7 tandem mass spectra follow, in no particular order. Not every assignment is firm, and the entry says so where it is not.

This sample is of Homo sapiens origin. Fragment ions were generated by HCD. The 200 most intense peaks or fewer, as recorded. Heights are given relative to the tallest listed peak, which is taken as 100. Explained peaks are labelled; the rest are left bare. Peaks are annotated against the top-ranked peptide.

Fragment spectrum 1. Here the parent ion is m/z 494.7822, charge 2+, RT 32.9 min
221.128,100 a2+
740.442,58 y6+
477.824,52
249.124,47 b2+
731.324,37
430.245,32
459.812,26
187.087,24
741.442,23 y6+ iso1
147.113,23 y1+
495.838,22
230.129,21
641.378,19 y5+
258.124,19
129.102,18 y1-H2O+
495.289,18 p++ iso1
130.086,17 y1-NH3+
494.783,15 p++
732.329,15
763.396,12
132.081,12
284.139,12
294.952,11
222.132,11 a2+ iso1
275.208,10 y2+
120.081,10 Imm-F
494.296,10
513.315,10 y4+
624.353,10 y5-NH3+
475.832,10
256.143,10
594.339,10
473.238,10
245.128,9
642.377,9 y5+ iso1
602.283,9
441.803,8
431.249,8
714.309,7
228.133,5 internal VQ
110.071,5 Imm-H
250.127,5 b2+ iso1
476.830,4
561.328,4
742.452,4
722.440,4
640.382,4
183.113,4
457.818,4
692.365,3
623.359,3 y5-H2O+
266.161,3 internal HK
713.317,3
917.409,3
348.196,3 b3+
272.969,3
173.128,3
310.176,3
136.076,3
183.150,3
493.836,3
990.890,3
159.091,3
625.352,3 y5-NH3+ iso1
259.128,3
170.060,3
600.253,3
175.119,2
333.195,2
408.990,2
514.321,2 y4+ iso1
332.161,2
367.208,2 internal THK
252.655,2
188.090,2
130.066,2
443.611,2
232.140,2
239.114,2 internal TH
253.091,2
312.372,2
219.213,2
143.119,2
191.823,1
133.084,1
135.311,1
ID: TFVQTHKK (prob. 98%)

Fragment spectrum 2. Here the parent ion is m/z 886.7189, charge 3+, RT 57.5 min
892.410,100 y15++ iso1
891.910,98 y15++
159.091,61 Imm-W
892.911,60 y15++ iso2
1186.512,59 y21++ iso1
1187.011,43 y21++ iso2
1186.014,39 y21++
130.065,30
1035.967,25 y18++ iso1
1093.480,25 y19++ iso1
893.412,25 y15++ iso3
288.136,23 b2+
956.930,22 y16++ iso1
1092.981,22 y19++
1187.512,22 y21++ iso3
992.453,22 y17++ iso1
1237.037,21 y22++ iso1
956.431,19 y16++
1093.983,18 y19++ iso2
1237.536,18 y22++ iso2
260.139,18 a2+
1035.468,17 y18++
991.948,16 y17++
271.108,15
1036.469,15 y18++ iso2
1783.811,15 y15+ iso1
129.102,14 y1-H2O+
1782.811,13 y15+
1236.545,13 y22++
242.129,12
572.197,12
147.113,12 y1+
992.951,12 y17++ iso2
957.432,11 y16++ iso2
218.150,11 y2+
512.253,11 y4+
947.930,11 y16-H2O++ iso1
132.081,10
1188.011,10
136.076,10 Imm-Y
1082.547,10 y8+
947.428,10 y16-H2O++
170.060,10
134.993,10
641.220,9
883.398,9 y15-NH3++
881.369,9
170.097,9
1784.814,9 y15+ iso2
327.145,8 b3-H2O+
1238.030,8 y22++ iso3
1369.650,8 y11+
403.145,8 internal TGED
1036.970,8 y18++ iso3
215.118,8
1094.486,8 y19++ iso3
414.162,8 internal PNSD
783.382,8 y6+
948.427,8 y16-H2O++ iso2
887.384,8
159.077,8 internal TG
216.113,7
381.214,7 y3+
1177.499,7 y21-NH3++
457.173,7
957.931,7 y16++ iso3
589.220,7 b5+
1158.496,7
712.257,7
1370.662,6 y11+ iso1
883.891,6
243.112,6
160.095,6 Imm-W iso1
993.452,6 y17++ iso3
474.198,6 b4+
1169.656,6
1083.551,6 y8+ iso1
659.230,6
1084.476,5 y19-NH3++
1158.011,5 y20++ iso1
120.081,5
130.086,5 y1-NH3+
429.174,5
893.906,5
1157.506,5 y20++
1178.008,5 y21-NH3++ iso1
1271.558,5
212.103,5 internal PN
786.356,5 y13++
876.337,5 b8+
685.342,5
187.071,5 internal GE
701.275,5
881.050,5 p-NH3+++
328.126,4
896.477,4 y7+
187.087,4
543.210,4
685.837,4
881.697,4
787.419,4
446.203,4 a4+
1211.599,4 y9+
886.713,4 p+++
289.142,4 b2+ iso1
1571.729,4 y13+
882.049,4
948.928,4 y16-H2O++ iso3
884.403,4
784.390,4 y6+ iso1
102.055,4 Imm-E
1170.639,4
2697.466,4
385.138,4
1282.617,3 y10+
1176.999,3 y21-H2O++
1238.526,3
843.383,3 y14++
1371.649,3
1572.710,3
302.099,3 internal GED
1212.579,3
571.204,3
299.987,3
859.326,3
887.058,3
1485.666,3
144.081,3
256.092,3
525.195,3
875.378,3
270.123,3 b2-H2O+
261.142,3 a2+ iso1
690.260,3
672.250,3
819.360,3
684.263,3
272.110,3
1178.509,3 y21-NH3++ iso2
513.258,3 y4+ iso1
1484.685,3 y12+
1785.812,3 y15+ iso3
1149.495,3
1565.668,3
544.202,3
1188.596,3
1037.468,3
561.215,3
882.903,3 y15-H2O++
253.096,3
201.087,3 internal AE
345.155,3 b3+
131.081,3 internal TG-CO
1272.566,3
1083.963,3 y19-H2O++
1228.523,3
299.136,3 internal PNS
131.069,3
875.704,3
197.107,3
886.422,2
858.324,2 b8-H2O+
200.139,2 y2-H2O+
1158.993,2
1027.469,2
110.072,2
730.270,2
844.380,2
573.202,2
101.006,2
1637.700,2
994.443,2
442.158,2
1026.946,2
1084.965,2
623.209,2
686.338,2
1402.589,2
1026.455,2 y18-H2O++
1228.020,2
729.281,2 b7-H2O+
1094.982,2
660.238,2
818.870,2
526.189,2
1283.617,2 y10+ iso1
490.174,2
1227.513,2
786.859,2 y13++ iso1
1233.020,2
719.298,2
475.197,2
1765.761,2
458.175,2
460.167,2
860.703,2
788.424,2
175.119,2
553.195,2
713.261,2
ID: WTGEDSAEPNSDSAEWIRDMYAK (prob. 99%)

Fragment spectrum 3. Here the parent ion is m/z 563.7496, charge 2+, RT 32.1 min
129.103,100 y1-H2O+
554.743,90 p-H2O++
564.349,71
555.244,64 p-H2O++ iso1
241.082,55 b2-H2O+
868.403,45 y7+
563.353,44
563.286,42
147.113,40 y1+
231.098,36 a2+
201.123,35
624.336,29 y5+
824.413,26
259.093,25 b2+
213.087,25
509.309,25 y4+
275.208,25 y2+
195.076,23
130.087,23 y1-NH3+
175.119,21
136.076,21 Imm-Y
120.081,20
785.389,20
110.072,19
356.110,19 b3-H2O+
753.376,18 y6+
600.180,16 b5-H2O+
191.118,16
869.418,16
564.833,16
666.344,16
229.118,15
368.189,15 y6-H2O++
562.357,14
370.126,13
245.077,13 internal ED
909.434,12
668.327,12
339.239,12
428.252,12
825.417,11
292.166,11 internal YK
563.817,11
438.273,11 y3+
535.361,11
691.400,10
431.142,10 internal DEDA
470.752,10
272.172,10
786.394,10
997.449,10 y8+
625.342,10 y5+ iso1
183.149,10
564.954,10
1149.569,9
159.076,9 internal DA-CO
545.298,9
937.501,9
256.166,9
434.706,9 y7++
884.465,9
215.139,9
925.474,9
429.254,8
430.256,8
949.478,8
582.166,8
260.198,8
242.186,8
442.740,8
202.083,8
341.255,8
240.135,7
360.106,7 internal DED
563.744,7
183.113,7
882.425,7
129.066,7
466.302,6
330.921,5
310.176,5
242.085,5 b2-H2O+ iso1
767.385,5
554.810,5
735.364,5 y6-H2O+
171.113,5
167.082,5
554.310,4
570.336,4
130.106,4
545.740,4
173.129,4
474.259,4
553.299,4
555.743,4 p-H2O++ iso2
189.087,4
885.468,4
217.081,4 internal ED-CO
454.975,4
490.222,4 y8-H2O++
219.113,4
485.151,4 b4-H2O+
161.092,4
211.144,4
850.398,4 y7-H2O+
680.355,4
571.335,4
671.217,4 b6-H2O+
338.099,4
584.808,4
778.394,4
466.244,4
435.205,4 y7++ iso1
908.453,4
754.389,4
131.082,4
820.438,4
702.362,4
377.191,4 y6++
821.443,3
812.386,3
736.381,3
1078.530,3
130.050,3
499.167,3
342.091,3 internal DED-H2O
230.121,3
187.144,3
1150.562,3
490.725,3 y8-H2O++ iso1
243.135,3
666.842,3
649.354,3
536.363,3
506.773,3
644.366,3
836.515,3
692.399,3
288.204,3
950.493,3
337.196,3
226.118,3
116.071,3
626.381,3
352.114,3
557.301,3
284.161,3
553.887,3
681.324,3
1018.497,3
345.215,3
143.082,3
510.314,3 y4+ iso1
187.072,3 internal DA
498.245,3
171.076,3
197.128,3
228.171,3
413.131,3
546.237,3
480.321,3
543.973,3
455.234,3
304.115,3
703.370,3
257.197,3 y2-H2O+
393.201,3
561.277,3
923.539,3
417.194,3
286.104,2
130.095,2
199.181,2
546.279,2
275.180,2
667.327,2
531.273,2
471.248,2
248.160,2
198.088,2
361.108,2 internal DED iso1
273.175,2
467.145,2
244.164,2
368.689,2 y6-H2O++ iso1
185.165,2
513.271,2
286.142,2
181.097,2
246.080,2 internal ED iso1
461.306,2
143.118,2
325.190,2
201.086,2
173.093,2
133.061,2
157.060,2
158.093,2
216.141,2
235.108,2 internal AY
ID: EEDEDAYKK (prob. 99%)

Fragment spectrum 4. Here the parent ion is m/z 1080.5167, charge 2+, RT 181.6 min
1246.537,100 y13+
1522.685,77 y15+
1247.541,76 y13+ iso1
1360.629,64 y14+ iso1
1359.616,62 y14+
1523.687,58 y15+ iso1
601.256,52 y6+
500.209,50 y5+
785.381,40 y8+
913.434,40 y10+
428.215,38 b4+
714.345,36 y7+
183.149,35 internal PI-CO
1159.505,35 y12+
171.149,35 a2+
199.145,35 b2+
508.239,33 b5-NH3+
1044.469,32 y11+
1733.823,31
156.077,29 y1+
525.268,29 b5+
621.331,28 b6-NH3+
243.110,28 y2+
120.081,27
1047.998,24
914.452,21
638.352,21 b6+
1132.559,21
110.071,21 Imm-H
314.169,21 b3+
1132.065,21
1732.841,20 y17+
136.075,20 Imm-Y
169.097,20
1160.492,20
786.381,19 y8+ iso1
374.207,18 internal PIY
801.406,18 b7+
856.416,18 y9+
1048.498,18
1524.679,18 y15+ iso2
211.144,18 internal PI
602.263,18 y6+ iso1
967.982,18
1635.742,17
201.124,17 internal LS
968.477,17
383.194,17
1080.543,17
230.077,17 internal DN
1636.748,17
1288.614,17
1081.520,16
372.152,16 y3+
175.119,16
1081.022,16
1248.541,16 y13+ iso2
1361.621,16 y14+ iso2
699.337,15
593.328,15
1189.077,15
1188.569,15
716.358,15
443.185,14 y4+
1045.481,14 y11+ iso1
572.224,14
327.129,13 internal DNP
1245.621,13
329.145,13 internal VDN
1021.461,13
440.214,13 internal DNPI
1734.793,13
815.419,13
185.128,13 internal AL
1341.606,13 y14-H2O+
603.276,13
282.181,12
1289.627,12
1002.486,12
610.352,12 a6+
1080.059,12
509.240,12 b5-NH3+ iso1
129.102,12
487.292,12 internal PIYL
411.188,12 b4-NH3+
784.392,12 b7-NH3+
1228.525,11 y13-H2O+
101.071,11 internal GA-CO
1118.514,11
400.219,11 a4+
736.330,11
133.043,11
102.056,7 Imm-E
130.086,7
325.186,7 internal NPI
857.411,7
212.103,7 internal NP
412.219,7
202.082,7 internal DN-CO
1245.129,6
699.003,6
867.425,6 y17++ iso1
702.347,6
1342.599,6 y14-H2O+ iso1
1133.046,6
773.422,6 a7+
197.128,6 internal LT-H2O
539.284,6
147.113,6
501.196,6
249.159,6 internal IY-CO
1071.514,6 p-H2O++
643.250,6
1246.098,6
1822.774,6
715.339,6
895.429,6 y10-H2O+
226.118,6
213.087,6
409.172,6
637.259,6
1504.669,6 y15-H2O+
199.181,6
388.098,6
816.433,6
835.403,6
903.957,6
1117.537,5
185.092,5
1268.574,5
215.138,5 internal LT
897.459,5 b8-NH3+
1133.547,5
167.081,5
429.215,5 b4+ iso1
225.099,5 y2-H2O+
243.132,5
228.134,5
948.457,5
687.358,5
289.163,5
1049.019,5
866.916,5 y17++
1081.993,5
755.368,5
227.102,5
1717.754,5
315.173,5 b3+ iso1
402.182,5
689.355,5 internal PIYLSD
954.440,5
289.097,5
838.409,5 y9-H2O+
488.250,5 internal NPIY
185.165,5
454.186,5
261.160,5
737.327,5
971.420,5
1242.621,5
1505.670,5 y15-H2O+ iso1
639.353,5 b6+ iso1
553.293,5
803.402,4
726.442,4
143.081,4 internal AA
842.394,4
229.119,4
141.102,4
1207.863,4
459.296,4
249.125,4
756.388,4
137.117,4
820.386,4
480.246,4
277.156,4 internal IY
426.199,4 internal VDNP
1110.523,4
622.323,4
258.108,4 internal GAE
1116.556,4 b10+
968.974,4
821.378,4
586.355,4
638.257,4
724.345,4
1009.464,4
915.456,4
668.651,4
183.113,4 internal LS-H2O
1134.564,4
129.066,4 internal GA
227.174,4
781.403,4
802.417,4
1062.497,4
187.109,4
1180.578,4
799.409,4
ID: VVDNPIYLSDMGAALTGAESH (prob. 99%)

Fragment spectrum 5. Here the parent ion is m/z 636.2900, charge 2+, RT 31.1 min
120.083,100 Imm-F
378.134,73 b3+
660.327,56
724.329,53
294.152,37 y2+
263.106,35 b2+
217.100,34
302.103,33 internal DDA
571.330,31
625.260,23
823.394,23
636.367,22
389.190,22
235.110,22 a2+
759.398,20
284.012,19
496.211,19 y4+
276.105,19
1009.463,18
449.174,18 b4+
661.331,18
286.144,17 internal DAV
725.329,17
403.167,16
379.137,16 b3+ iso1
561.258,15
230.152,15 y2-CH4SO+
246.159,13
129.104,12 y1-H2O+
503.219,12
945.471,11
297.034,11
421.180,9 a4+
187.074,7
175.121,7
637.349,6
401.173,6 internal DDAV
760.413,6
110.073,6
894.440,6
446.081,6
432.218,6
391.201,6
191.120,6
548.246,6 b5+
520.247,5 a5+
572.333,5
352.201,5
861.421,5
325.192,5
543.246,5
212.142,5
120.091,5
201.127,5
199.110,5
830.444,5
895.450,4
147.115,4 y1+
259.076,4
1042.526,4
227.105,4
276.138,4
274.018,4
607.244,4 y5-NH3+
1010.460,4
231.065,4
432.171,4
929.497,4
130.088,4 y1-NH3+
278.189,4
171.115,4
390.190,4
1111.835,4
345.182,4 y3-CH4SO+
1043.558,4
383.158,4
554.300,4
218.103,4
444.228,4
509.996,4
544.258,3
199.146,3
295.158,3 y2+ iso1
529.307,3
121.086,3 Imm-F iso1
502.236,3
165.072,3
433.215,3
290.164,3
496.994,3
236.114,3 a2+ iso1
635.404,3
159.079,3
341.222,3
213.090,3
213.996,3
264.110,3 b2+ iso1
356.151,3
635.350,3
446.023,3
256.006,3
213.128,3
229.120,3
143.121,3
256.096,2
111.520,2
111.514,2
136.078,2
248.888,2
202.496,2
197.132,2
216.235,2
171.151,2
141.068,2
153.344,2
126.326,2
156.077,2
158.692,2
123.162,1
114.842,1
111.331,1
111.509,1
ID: FDDAVVQSDM[Oxidation]K picked at isotope +1 (prob. 80%)

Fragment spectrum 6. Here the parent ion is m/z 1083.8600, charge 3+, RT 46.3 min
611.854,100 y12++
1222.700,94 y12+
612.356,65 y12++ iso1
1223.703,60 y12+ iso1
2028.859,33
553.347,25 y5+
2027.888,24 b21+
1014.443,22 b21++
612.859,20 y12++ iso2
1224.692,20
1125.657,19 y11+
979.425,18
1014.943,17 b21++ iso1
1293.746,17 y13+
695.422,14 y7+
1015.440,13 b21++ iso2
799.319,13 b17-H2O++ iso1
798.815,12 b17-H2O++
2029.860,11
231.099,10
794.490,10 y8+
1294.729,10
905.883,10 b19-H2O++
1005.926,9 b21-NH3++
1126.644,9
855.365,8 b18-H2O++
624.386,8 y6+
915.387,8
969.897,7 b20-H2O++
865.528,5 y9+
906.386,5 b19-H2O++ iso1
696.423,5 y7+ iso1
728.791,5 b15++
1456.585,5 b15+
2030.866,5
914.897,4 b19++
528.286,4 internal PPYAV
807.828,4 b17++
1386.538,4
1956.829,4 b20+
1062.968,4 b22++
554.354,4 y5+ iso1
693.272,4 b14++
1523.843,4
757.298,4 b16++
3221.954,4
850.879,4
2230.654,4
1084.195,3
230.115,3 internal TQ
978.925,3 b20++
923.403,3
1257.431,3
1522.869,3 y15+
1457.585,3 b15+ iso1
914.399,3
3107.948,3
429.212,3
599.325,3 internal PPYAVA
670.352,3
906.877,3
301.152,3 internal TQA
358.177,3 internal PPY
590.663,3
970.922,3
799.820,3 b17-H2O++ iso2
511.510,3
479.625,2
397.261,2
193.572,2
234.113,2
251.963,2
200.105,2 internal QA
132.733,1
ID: PEEGEGGYHGDEGAAGTITQAPPYAVAAPPLAR (prob. 90%)

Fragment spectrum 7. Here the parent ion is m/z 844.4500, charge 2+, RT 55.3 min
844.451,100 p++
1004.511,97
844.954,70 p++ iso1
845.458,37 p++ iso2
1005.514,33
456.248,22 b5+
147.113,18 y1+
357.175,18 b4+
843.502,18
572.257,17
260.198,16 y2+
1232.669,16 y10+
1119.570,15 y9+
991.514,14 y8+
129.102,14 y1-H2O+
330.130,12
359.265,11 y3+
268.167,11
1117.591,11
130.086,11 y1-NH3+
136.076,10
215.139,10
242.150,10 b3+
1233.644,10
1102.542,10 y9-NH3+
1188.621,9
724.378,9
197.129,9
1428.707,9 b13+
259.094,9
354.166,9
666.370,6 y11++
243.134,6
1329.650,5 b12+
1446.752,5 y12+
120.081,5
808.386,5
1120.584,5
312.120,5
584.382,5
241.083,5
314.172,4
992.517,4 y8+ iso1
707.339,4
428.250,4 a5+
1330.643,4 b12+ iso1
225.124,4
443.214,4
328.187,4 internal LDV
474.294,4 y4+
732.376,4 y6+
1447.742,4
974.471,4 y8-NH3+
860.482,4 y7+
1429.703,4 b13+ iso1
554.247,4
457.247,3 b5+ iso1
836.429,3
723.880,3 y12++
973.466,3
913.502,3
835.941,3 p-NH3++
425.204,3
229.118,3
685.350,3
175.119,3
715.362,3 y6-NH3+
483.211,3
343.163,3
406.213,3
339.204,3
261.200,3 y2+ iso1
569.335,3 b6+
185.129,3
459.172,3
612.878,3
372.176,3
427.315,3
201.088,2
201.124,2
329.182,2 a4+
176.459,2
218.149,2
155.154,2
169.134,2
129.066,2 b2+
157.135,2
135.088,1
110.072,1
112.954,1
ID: GALDVLQMKEEDVLK (prob. 99%)